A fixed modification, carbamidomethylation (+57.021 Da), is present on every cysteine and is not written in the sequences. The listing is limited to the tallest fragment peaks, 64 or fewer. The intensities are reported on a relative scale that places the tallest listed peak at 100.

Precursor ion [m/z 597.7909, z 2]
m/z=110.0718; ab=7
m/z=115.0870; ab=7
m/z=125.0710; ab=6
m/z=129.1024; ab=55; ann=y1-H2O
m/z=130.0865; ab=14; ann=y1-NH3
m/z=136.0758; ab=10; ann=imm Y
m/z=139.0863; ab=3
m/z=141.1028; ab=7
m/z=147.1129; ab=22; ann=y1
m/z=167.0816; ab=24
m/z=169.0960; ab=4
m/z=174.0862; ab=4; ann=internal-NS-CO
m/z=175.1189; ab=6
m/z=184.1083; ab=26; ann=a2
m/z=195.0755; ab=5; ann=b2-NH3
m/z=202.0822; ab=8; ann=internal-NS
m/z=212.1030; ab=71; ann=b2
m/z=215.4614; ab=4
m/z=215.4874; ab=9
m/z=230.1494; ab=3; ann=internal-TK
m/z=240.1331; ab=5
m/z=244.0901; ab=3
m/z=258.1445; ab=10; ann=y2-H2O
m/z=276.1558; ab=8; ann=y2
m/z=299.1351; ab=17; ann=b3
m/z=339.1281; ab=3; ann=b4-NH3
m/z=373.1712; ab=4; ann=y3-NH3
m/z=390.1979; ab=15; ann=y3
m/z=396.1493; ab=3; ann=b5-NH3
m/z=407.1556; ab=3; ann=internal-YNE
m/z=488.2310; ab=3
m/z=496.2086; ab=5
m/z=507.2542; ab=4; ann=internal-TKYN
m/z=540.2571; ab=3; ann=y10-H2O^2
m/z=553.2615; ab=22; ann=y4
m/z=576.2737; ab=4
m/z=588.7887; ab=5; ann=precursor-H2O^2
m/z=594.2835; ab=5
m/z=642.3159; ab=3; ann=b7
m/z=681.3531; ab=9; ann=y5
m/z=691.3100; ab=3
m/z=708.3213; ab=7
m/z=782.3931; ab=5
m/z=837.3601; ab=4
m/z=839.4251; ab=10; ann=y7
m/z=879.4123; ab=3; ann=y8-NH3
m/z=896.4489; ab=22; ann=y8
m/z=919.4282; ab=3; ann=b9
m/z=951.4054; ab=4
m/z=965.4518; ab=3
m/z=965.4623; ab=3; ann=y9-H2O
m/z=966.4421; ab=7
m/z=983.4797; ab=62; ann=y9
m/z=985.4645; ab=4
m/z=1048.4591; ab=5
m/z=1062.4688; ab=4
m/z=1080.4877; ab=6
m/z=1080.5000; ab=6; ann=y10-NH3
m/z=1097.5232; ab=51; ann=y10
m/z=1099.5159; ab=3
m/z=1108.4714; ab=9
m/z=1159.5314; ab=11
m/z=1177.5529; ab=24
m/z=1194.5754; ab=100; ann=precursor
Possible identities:
  PNSGGTKYNEK (secure)
Calculated monoisotopic mass: 1193.5677 Da; Precursor mass error: -0.3 ppm; Explained intensity: 75%; Backbone bonds with an ion: 9 of 10; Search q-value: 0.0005; Measured neutral mass: 1193.567 Da; Residues the ladder does not order: G5-T6

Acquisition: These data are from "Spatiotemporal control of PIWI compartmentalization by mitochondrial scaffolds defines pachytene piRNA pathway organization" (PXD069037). The sample analysed here came from Mus musculus. Testis lysates immunoprecipitated with anti-ASZ1 or rabbit IgG on Protein A agarose; SDS elution, SP3 trypsin digestion; C18 PepMap 35-min gradient; Q Exactive HF-X, top-10 HCD DDA. Sample details: material: testis; genotype: wild type; time: adult; extract: immunoprecipitate. The digest was prepared with trypsin. Multiply charged fragments may be listed at their singly charged m/z, since the data were charge-deconvoluted.